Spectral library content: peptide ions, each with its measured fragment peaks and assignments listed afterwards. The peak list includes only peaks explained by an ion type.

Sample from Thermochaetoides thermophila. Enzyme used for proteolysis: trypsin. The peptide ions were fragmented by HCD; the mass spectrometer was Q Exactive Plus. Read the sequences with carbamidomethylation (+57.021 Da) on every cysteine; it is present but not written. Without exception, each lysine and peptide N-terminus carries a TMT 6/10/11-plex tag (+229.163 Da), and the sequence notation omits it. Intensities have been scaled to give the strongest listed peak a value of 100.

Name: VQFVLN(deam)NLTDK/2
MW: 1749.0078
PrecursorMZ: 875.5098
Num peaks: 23
120.080 20 F immonium
230.169 93 cleaved tag
301.242 16 a1+
329.238 30 b1+
376.274 100 y1+
457.295 25 b2+
491.302 11 y2+
576.372 7 a3+
592.352 11 y3+
604.363 31 b3+
675.434 12 a4+
703.432 47 b4+
705.429 10 y4+
816.516 31 b5+
819.477 59 y5+
866.997 11 precursor-NH3++
931.544 49 b6+
934.503 47 y6+
1045.590 8 b7+
1047.588 24 y7+
1146.647 9 y8+
1293.725 17 y9+
1374.741 19 b10+
Posterior probability: 0.99

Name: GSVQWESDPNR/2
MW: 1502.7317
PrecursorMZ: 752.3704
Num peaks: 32
112.086 1 R-NH3 immonium
158.092 1 y1-NH3+
175.118 11 y1+
212.102 2 int(PN)
230.169 7 cleaved tag
272.134 3 y2-NH3+
287.190 3 b1+
346.228 1 a2+
368.203 3 y3-H2O+
369.187 12 y3-NH3+
374.222 6 b2+
386.213 100 y3+
445.296 4 a3+
473.291 8 b3+
484.214 1 y4-NH3+
573.357 2 a4+
588.272 4 y5+
601.349 16 b4+
717.315 2 y6+
743.361 2 precursor-H2O++
743.860 5 precursor-NH3++
759.432 3 a5+
787.427 7 b5+
888.473 2 a6+
903.392 3 y7+
916.471 11 b6+
1003.504 3 b7+
1031.453 3 y8+
1100.518 4 b8-H2O+
1118.528 73 b8+
1130.516 1 y9+
1217.545 2 y10+
Posterior probability: 0.99

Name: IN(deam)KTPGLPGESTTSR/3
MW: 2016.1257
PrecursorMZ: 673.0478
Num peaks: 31
158.092 4 y1-NH3+
175.119 13 y1+
230.169 41 cleaved tag
245.124 5 y2-NH3+
284.123 4 int(PGE)
315.258 10 a1+
343.253 18 b1+
408.272 7 b3++
417.701 7 y8++
458.280 70 b2+
458.796 15 b4++
535.833 20 b6++
551.277 18 y5+
592.375 42 b7++
667.047 17 precursor-H2O+++
733.932 14 b10++
737.343 11 y7+
771.427 4 y13-H2O++
777.450 5 b11++
780.431 100 y13++
817.368 5 y8-NH3+
818.967 5 b12-H2O++
827.971 6 b12++
829.437 6 y14-NH3++
834.393 60 y8+
837.945 31 y14++
947.478 4 y9+
1004.505 5 y10+
1101.551 32 y11+
1183.751 5 b7+
1202.597 9 y12+
Posterior probability: 0.99

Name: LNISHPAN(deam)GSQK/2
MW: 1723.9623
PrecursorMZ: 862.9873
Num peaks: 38
110.070 3 H immonium
230.169 36 cleaved tag
315.258 9 a1+
343.253 14 b1+
376.274 14 y1+
429.302 2 a2+
457.296 33 b2+
504.332 4 y2+
525.778 3 y8-H2O++
542.385 16 a3+
570.380 26 b3+
591.363 6 y3+
639.402 8 b4-H2O+
648.386 85 y4+
657.412 49 b4+
691.860 6 y11++
745.402 2 y5-H2O+
746.385 3 y5-NH3+
763.413 45 y5+
766.475 28 a5+
776.459 14 b5-H2O+
794.470 59 b5+
834.450 14 y6+
853.980 13 precursor-H2O++
854.480 20 precursor-NH3++
891.515 3 b6+
913.498 6 y7-H2O+
931.502 100 y7+
934.567 5 a7+
962.562 12 b7+
1050.548 6 y8-H2O+
1068.561 11 y8+
1077.587 42 b8+
1134.611 2 b9+
1137.582 2 y9-H2O+
1155.591 15 y9+
1268.675 4 y10+
1382.715 7 y11+
Posterior probability: 0.99